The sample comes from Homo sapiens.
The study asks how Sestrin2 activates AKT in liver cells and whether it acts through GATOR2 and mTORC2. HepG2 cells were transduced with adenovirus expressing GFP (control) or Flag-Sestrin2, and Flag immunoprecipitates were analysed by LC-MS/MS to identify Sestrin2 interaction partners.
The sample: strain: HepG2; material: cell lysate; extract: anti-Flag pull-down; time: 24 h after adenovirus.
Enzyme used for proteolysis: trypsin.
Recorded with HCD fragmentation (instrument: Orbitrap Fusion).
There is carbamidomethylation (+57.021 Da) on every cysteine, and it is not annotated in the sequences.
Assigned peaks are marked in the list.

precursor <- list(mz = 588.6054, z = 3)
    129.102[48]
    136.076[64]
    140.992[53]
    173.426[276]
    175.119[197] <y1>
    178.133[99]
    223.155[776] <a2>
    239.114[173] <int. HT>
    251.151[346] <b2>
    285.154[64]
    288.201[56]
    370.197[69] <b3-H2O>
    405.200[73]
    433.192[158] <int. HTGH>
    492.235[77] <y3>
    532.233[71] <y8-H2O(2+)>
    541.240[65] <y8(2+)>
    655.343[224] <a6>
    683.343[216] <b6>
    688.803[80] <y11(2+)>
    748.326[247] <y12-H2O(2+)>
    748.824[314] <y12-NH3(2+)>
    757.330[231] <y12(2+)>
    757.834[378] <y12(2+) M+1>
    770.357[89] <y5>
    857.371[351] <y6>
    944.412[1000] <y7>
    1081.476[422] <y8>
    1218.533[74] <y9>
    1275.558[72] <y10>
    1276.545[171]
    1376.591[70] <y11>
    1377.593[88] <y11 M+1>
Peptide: HIHTGHHSSMFWMR
Confidence: 0.99
Modified residues: none | Molecular formula: C78H110N26O18S2 | Calculated mass: 1762.7933 Da | Mass error: +0.6 ppm | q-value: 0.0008 | Protein's organism: Homo sapiens | Observed mass: 1762.794 Da | Specificity: one end was not made by the enzyme